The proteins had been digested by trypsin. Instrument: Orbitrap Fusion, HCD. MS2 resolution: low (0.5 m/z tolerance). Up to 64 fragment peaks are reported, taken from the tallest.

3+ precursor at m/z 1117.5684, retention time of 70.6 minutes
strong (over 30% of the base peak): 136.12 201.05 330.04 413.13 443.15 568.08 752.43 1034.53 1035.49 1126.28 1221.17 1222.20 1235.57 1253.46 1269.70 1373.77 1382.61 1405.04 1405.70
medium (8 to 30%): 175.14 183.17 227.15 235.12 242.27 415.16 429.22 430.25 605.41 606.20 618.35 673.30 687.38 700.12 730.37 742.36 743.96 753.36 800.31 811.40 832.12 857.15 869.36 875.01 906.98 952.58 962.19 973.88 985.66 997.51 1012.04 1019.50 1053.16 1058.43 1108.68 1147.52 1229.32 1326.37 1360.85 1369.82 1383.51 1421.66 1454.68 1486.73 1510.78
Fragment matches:
413.13	y3
752.43	y6
1034.53	y9
1235.57	y11
618.35	y11++
1382.61	y12
1510.78	y13
1326.37	y22++
1369.82	y23++
1405.70	y24++
1454.68	y25++
201.05	b2
330.04	b3
443.15	b4
1373.77	b12
687.38	b12++
1486.73	b13
743.96	b13++
800.31	b14++
857.15	b15++
1058.43	b18++
1360.85	y23-H2O++
415.16	a4
1147.52	y19-NH3++ or y19-H2O++
136.12	imm. Y
753.36	y6 M+1
1035.49	y9 M+1
1383.51	y12 M+1
Candidates, best first:
- AEEIVASNPEK[+42.0106]YLLLQQFSNPANPEIHEK	0.30
- another sequence or form	0.70